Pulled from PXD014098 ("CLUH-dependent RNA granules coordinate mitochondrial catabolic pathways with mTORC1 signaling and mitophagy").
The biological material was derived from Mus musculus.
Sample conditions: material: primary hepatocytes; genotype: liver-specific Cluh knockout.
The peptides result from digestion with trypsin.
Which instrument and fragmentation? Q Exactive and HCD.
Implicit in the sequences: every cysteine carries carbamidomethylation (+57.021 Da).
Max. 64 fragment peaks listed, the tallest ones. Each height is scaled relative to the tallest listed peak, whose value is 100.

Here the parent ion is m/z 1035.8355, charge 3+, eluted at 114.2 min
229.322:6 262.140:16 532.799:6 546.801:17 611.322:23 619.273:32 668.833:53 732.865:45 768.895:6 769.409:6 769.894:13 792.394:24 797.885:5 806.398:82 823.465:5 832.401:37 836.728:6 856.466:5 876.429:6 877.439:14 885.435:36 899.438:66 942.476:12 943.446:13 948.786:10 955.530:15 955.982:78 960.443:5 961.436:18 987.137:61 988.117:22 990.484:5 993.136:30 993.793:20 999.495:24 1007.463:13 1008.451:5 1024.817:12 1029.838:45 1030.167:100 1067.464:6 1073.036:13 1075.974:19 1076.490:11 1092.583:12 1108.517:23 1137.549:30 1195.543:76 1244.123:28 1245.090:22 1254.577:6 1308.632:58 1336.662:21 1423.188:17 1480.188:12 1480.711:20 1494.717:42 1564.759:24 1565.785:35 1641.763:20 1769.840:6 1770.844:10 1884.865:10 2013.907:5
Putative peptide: KVSQREQVHEDQFWLSFEGRPMEDK, 0.99
Modifications: none; Formula: C136H205N39O43S; Mass error: +2.3 ppm; Matched intensity: 77%; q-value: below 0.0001; Source protein: Ubiquitin-like protein ISG15 (Isg15, Q64339); Protein positions: 108-132; Precursor neutral mass: 3104.485 Da
Ions assigned: parent-NH3+++ = 1030.167, b13++ = 806.398, b15++ = 955.982, y10 = 1195.543, b14++ = 899.438, y11 = 1308.632, b11++ = 668.833, parent-H2O+++ = 1029.838, b12++ = 732.865, y12 = 1494.717, y7 = 832.401, y14++ = 885.435, y5 = 619.273, y24+++ = 993.136, b18++ = 1137.549, b20++ = 1244.123, b16++ = 999.495, y9 = 1108.517, b10++ = 611.322, b11 = 1336.662, y24-NH3++ = 1480.711, y13 = 1641.763, y17++ = 1075.974, y8 = 961.436, b9++ = 546.801, y2 = 262.140, b8 = 955.530, b17++ = 1073.036, y16++ = 1007.463, y8-H2O = 943.446, b9 = 1092.583, b24++ = 1480.188, y15 = 1884.865, y14 M+1 = 1770.844, y14-H2O++ = 876.429, y14 = 1769.840, y17-NH3++ = 1067.464, b13-NH3++ = 797.885, b7 = 856.466, b16-H2O++ = 990.484, y16 = 2013.907